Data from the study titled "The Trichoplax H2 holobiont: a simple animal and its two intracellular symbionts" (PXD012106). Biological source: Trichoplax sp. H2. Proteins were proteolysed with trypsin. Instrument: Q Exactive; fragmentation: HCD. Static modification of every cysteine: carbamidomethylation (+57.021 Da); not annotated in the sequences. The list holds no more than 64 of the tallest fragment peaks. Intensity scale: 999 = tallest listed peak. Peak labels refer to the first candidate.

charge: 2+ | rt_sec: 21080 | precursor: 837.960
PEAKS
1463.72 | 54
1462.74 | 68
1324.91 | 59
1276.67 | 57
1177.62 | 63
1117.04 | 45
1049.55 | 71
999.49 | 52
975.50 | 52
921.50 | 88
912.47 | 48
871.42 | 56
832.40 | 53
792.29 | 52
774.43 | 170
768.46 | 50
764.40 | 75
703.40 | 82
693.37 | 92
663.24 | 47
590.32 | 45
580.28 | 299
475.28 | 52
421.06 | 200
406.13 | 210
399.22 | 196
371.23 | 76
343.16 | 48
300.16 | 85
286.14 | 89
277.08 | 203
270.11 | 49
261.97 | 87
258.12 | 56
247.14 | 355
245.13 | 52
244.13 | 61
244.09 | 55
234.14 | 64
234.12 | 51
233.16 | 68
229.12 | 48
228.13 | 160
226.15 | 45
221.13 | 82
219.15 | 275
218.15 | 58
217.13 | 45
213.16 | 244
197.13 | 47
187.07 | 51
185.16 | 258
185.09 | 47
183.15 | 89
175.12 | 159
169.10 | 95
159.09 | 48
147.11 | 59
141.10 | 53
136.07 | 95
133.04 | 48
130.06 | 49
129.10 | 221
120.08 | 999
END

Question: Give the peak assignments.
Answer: y1 = 147.11, y2 = 234.14, y4 = 475.28, y5 = 590.32, y6 = 703.40, y7 = 774.43, y8 = 921.50, y9 = 1049.55, y10 = 1177.62, y11 = 1276.67, y13 = 1462.74, b2 = 213.16, b4 = 399.22, y1-H2O = 129.10, a2 = 185.16, internal-GEV = 286.14, internal-LGE = 300.16, Imm-F = 120.08

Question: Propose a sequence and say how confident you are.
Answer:
  VLGEVQQFALDQLSK: very strong, 99%